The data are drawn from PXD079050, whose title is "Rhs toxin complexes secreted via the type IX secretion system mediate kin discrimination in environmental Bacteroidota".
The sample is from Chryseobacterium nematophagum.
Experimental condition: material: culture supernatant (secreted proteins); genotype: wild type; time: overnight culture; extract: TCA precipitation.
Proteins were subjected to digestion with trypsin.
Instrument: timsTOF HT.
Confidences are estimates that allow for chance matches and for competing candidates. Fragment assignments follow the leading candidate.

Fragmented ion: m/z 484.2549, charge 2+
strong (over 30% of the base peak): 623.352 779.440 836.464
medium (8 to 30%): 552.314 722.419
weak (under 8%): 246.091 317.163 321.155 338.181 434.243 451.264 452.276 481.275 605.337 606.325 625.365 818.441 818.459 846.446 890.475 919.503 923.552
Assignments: 338.18 y2+ +YR; 451.26 y3+ +I; 552.31 y4+ +T; 623.35 y5+ +A; 722.42 y6+ +V; 779.44 y7+ +G; 836.46 y8+ +G; 246.09 b3+ +MGG; 321.16 y2-NH3+; 434.24 y3-NH3+; 605.34 y5-H2O+; 606.33 y5-NH3+; 818.46 y8-H2O+
Proposed peptide: MGGVATIYR - 0.99
Chemical formula: C42H70N12O12S | Mass error: -0.5 ppm | Cleavages seen: 7 of 8 | Observed mass: 966.495 Da | Residues the ladder does not order: Y8-R9